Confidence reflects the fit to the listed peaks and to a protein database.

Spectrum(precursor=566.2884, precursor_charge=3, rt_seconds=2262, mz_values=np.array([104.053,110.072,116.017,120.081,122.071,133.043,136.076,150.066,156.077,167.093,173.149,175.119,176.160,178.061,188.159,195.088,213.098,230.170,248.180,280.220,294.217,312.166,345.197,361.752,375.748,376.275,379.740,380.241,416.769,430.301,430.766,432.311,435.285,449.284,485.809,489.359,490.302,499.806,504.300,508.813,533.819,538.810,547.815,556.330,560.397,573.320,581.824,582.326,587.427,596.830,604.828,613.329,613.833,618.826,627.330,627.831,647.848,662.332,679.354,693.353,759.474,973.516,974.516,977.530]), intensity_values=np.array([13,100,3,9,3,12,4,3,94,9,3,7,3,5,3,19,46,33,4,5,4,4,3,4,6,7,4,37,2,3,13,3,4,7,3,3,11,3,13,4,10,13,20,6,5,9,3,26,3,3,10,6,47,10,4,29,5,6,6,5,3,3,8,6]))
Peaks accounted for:
156.08: y1
213.10: y2
312.17: y3
587.43: b1
294.22: b1^2
759.47: b3
380.24: b3^2
430.77: b4^2
504.30: b5^2
547.82: b6^2
627.83: b7^2
693.35: b8^2
195.09: y2-18
538.81: b6-18^2
618.83: b7-18^2
104.05: immonium M
110.07: immonium H
120.08: immonium F
133.04: immonium C(cam)
230.17: cleaved tag
Possible identities:
  [+229.1629]-K[+229.1629]GDTFSC[+57.0215]MVGH, probability 0.99
Monoisotopic mass: 1695.8478 Da | Precursor error: -2.6 ppm | Intensity explained: 63% | Backbone bonds with an ion: 9 of 10 | Species: Homo sapiens | Neutral mass: 1695.843 Da

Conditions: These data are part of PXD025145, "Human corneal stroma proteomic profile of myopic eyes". Organism of origin: Homo sapiens. Experimental condition: run type: fraction series; material: corneal stroma tissue (surgical lenticule); clinical group: myopia; tmt channels: low myopia (3 pools) and high myopia (3 pools); fraction: fraction 11. The sample was digested using trypsin. These are HCD spectra acquired on Q Exactive.